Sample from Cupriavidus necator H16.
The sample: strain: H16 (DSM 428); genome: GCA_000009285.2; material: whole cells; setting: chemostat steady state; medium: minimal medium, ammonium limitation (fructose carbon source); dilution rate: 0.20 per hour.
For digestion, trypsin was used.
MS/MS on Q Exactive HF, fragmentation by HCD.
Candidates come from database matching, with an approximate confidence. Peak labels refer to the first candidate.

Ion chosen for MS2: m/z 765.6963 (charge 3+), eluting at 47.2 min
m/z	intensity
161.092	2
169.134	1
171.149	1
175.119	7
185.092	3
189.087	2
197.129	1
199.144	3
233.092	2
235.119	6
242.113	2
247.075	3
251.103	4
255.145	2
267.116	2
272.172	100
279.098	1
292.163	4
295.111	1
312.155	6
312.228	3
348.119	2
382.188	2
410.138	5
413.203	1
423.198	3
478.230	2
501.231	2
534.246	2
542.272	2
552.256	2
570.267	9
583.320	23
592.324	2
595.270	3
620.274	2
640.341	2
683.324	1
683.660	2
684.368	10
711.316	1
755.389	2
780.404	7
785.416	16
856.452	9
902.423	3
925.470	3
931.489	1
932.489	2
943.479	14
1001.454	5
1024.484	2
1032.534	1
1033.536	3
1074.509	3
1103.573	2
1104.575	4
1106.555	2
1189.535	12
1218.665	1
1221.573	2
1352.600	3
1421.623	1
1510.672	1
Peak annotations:
- y2, 272.172
- y5, 583.320
- y7, 785.416
- b10, 1189.535
- y6, 684.368
- y8, 856.452
- b5, 570.267
- b7, 780.404
- y1, 175.119
- int(PH), 235.119
- int(PVD), 312.155
- int(YMD), 410.138
- int(YS), 251.103
- y5(2+), 292.163
- b11, 1352.600
- b9, 1074.509
- b10(2+), 595.270
- int(MD), 247.075
- b4, 423.198
- a5, 542.272
- y2-NH3, 255.145
- int(PHFPI), 592.324
- int(PHF), 382.188
- b5-H2O, 552.256
- y10, 1106.555
- int(YM-CO), 267.116
- int(PIYMD), 620.274
- b2, 189.087
- int(PHFPIY), 755.389
- y11, 1221.573
- int(YS-H2O), 233.092
- a2, 161.092
- b13, 1510.672
- b12-H2O, 1421.623
- int(TPVD), 413.203
- int(PV-CO), 169.134
- int(DY), 279.098
- b12-H2O(2+), 711.316
- int(YM), 295.111
- int(PV), 197.129
Peptide matches: {"STPHFPIYMDYSATTPVDPR": 0.99}
Formula: C104H151N25O32S | Error: -0.3 ppm | Bond coverage: 13 of 19 | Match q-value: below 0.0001 | Protein match: Cysteine desulfurase IscS (iscS, Q0KCH2) | Location: 2-21 | Residues the ladder does not order: S1-T2, P3-H4, P6-I7, Y8-M9, P16-D18